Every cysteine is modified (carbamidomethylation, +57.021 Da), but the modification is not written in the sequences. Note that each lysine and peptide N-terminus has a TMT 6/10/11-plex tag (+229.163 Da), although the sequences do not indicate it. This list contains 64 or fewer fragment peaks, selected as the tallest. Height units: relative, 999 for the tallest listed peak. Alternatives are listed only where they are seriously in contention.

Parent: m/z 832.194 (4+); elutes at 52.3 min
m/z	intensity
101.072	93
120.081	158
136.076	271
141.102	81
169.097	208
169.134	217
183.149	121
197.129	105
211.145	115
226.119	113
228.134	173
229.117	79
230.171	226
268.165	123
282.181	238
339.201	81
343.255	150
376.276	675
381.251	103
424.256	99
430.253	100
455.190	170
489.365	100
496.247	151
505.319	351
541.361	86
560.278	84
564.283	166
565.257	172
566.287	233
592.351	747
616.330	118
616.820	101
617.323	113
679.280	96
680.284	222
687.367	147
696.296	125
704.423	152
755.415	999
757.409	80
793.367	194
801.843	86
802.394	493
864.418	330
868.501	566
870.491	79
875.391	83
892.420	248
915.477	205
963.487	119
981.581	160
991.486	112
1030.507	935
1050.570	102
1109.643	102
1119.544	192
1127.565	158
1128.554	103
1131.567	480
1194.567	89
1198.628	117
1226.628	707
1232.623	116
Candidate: AEWADIDPVPQNDGPSPVVQIIYSEK
Assignment confidence: firm
Runners-up: -
Modifications: only the fixed ones | Formula: C145[13C]8H235N33[15N]2O47 | Matched intensity: 60% | Cleavages seen: 15 of 25 | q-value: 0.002 | Organism: Rattus norvegicus | Precursor neutral mass: 3324.747 Da | Residues the ladder does not order: A1-E2, P10-V19
Marked peaks: 101.072 -> Imm-Q; 136.076 -> Imm-Y; 169.134 -> int. PV-CO; 197.129 -> int. PV; 226.119 -> int. PQ; 228.134 -> int. VQ; 229.117 -> int. DI; 230.171 -> tag ion; 376.276 -> y1; 424.256 -> int. PVVQ; 430.253 -> b2; 455.190 -> int. PQND; 505.319 -> y2; 592.351 -> y3; 616.330 -> b3; 687.367 -> b4; 755.415 -> y4; 802.394 -> b5; 868.501 -> y5; 915.477 -> b6; 981.581 -> y6; 1030.507 -> b7; 1050.570 -> y17++; 1109.643 -> y7; 1127.565 -> b8; 1198.628 -> a9; 1226.628 -> b9

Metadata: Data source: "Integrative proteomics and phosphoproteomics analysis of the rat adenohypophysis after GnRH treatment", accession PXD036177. Biological source: Rattus norvegicus. Recorded for this sample: material: adenohypophysis; multiplexed conditions: negative control and GnRH (gonadorelin) treated. Protein cleavage by trypsin. Mass spectrometer Q Exactive HF, fragmentation HCD.